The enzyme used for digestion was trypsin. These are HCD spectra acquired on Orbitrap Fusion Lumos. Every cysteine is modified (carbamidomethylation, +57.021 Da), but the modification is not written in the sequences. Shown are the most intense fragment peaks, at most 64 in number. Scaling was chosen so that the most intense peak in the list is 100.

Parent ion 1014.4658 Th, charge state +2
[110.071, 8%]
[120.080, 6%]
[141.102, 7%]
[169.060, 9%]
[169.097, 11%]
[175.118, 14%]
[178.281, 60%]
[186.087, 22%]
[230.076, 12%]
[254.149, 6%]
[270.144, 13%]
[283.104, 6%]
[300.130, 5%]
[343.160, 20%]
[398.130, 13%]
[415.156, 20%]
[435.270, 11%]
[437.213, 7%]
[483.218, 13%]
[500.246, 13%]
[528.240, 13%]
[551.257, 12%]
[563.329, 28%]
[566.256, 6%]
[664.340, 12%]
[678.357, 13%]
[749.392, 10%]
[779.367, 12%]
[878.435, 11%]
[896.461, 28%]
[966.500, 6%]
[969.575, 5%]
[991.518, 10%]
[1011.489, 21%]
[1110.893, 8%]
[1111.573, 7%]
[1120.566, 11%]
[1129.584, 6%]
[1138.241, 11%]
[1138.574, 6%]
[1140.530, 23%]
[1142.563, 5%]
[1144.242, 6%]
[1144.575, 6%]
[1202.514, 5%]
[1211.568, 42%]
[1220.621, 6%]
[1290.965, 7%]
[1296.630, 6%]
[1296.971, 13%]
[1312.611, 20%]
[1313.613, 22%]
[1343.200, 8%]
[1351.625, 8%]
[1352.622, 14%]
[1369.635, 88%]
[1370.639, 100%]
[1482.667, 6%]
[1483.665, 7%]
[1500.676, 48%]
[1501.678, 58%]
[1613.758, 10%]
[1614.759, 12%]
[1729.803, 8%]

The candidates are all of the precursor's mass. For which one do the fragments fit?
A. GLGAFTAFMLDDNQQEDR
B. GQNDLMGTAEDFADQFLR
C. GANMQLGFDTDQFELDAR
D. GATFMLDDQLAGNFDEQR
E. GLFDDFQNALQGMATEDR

Answer: B
Matched b and y ions stand at 1 for A, 17 for B, 2 for C, 1 for D and 1 for E.

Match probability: 90%
Fragment assignments: [(120.08, "F immonium"), (169.06, "b2-NH3"), (175.12, "y1"), (186.09, "b2"), (230.08, "internal-ND"), (283.10, "b3-NH3"), (300.13, "b3"), (343.16, "internal-NDL"), (398.13, "b4-NH3"), (415.16, "b4"), (435.27, "y3"), (500.25, "a5"), (528.24, "b5"), (563.33, "y4"), (678.36, "y5"), (749.39, "y6"), (896.46, "y7"), (1011.49, "y8"), (1140.53, "y9"), (1211.57, "y10"), (1312.61, "y11"), (1313.61, "y11 M+1"), (1351.63, "y12-H2O"), (1352.62, "y12-H2O M+1"), (1369.64, "y12"), (1370.64, "y12 M+1"), (1482.67, "y13-H2O"), (1483.67, "y13-H2O M+1"), (1500.68, "y13"), (1501.68, "y13 M+1"), (1613.76, "y14"), (1614.76, "y14 M+1")]